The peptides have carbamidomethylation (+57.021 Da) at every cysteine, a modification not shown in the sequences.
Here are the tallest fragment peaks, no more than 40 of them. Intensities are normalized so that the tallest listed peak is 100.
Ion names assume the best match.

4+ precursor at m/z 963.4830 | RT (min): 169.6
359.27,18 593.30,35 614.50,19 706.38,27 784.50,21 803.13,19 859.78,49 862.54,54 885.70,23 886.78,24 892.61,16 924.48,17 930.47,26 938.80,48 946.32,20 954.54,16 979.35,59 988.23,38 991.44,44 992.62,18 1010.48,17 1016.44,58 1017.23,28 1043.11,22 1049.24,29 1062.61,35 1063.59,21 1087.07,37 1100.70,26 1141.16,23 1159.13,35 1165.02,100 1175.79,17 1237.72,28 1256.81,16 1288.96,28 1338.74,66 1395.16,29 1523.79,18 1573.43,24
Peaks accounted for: y3 +DPK = 359.27 | y5 +YA = 593.30 | y6 +I = 706.38 | y8 +GV = 862.54 | y9 +E = 991.44 | y10 +A = 1062.61 | y11 +I = 1175.79 | b15++ = 803.13 | b19++ = 988.23 | b27++ = 1395.16 | b28+++ +A = 954.54 | b30++ +EG = 1523.79 | b31++ +V = 1573.43 | b31+++ = 1049.24 | b32+++ +I = 1087.07 | y12-H2O = 1256.81 | b22-H2O++ = 1100.70 | b16++ or b25+++ = 859.78 | b18++ or y18++ = 938.80 | b19-H2O++ or y19-H2O++ = 979.35 | b20++ or b30+++ = 1016.44 | b34+++ or b23-H2O++ = 1165.02 | y25++ or b25++ = 1288.96 | y9 M+1 = 992.62 | y10 M+1 = 1063.59
Proposed sequence: VVELAHFHGVSVEAELGTVGGQ[Deamidated]EDDVIAEGVIYADPK (prob. 60%); other (prob. 40%)
Precursor neutral mass: 3849.903 Da

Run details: organism=Bacillus subtilis subsp. subtilis str. 168. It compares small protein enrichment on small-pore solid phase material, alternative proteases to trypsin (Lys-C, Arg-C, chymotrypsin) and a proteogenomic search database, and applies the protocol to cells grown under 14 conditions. Proteolytic enzyme: trypsin. Precursor fragmentation: CID. Fragment m/z values are accurate only to about 0.5.